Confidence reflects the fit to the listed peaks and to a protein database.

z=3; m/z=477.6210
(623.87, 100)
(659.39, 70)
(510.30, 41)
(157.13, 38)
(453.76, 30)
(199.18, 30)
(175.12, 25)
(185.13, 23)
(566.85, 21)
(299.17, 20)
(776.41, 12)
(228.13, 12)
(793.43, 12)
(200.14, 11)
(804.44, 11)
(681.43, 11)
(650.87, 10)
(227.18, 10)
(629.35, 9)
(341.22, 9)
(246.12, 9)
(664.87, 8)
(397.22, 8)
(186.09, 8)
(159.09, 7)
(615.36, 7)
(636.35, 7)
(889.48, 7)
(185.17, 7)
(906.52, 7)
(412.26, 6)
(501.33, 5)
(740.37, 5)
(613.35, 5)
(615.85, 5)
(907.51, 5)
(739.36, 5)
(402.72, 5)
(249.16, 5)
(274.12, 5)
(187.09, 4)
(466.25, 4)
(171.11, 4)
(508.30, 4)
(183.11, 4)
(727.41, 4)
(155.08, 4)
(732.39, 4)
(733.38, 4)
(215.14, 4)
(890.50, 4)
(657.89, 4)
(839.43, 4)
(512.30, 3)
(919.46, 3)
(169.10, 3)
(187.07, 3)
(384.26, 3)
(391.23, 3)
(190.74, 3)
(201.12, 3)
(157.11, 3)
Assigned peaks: 175.12 y1, 501.33 y4, 793.43 y6, 397.22 y6 2+, 906.52 y7, 453.76 y7 2+, 510.30 y8 2+, 566.85 y9 2+, 623.87 y10 2+, 659.39 y11 2+, 185.13 b2, 299.17 b3, 412.26 b4, 157.11 y1-H2O, 613.35 y5-NH3, 776.41 y6-NH3, 889.48 y7-NH3, 615.36 y10-NH3 2+, 650.87 y11-NH3 2+, 157.13 a2, 384.26 a4, 171.11 internal AV, 186.09 internal AN, 199.18 internal LI-CO, 200.14 internal NL-CO, 227.18 internal LI, 228.13 internal NL, 341.22 internal NLI
Putative IDs:
1) LANLIIYEAVRR (0.99)
Chemical formula: C65H111N19O17 | Theoretical neutral mass: 1429.8405 Da | Explained intensity: 76% | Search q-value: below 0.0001 | Taxon: Aquifex aeolicus | Neutral mass: 1429.841 Da | Residues whose order the peaks leave open: Y7-E8, A9-R11

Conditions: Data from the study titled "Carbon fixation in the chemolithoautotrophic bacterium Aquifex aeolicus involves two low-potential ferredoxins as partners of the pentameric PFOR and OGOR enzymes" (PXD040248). In terms of species, the sample is from Aquifex aeolicus. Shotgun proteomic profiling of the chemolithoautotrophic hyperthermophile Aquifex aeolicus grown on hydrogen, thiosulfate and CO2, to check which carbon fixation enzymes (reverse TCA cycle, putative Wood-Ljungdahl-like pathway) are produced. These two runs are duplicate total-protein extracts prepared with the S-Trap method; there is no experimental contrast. Digestion was done with trypsin. Run on Q Exactive, fragmented with HCD.